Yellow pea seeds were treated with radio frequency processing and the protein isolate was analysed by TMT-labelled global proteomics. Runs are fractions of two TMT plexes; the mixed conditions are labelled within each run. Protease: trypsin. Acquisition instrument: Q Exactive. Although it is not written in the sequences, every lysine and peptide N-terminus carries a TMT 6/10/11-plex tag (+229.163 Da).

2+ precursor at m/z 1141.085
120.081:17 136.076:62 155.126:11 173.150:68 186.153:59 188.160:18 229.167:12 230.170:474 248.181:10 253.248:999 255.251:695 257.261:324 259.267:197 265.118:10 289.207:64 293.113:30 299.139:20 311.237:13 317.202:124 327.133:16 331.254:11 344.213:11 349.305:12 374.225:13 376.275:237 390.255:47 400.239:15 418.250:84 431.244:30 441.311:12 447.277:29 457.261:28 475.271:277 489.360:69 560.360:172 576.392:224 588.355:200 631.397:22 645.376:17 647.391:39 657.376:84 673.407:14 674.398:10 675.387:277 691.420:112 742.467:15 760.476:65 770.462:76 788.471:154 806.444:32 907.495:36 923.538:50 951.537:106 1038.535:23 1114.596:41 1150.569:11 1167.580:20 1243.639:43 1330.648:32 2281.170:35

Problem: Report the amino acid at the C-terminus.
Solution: Lysine [K].

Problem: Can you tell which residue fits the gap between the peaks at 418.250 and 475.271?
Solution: That is a gap of 57.021, so it matches glycine (G) (residue mass 57.021).

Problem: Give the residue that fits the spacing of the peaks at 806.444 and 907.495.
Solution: The observed gap, 101.051, agrees with the residue mass of threonine (T), 101.048.

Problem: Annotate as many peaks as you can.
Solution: y1 376.275, y2 489.360, y3 576.392, y4 691.420, y5 806.444, y6 907.495, y7 1038.535, y8 1167.580, y9 1330.648, b1 317.202, b2 418.250, b3 475.271, b4 588.355, b5 675.387, b6 788.471, b7 951.537, b8 1114.596, b9 1243.639, y4-H2O 673.407, y4-NH3 674.398, b2-H2O 400.239, b3-H2O 457.261, b5-H2O 657.376, b6-H2O 770.462, a1 289.207, a2 390.255, a3 447.277, a4 560.360, a5 647.391, a6 760.476, a7 923.538, p 2281.170, internal-YE-CO 265.118, internal-YE 293.113, internal-YY-CO 299.139, internal-YY 327.133, Y immonium 136.076, cleaved tag 230.170

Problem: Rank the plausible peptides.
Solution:
#1 STGISLYYEMTDDSLK	near certain, 99%

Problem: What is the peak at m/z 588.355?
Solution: Ion b4 is the peak at m/z 588.355: the first 4 residues (STGI), charge 1+.

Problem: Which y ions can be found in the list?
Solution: y1, y2, y3, y4, y5, y6, y7, y8 and y9.

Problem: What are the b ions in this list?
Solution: b1, b2, b3, b4, b5, b6, b7, b8 and b9.

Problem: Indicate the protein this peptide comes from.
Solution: Pre-tRNA nuclear export protein (KIW84_010203, A0A9D5BB72, Pisum sativum), residues 131 to 146 (other genes whose proteins hold it: 1).